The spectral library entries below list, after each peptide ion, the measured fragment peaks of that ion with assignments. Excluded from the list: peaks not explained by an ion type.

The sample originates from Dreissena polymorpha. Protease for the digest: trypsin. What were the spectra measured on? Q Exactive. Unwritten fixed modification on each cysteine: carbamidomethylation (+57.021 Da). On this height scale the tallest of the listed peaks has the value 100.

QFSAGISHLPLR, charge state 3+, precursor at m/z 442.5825
110.072 | 66 imm(H)
120.081 | 72 imm(F)
143.118 | 23 int. GI-CO
171.112 | 21 int. GI
175.119 | 92 y1+
201.123 | 18 int. IS
242.149 | 20 int. AGI
288.201 | 18 y2+
318.202 | 20 y5++
361.718 | 41 y6++
385.255 | 100 y3+
446.768 | 27 y8++
473.214 | 18 b5-H2O+
482.284 | 17 y9++
498.341 | 47 y4+
635.397 | 25 y5+
722.429 | 44 y6+
Confidence: 99%

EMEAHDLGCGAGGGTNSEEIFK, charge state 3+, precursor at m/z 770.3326
198.087 | 15 int. TN-H2O
216.097 | 17 int. TN
233.095 | 49 a2+
294.182 | 100 y2+
346.121 | 17 int. SEE
407.263 | 30 y3+
536.305 | 36 y4+
580.215 | 17 b5-H2O+
665.347 | 18 y5+
695.244 | 73 b6-H2O+
752.382 | 70 y6+
808.324 | 44 b7-H2O+
865.340 | 43 b8-H2O+
866.434 | 79 y7+
883.364 | 28 b8+
967.460 | 33 y8+
1024.487 | 36 y9+
1081.513 | 30 y10+
1100.406 | 37 b10+
1120.515 | 16 y11-H2O+
1138.528 | 96 y11+
Confidence: 99%

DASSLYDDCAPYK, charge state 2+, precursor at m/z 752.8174
129.102 | 62 y1-H2O+
130.086 | 15 y1-NH3+
136.076 | 42 imm(Y)
147.113 | 33 y1+
159.077 | 49 a2+
173.128 | 15 int. SL-CO
187.071 | 71 b2+
201.123 | 17 int. SL
233.128 | 15 int. PY-CO
256.092 | 31 b3-H2O+
261.123 | 20 int. PY
274.103 | 15 b3+
310.176 | 17 y2+
343.124 | 36 b4-H2O+
407.229 | 100 y3+
456.211 | 11 b5-H2O+
478.267 | 18 y4+
638.295 | 23 y5+
736.292 | 10 y6-NH3+
868.349 | 49 y7+
1031.414 | 99 y8+
1144.501 | 20 y9+
1231.525 | 17 y10+
Confidence: 99%

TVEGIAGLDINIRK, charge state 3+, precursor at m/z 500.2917
129.103 | 30 y1-H2O+
130.086 | 6 y1-NH3+
143.118 | 13 int. GI-CO
147.112 | 5 y1+
171.113 | 8 int. GI
173.129 | 100 a2+
187.072 | 15 int. EG
201.124 | 22 b2+
282.145 | 6 int. EGI-H2O
300.157 | 6 int. EGI
357.177 | 5 int. AGLD
464.782 | 6 y8++
530.346 | 10 y4+
643.427 | 17 y5+
758.453 | 22 y6+
928.560 | 26 y8+
999.599 | 28 y9+
Confidence: 99%

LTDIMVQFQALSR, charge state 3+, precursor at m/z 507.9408
120.081 | 100 imm(F)
158.092 | 15 y1-NH3+
175.119 | 43 y1+
187.144 | 19 a2+
201.123 | 38 int. LS
229.118 | 15 int. DI
245.129 | 23 y2-NH3+
262.151 | 19 y2+
278.662 | 14 y5-H2O++
312.153 | 14 b3-H2O+
330.165 | 47 b3+
375.237 | 28 y3+
415.254 | 20 a4+
443.251 | 14 b4+
446.272 | 84 y4+
461.208 | 15 int. TDIM
557.305 | 25 y5-NH3+
574.337 | 45 y5+
721.398 | 79 y6+
832.435 | 20 y7-NH3+
849.456 | 32 y7+
948.514 | 14 y8+
Confidence: 99%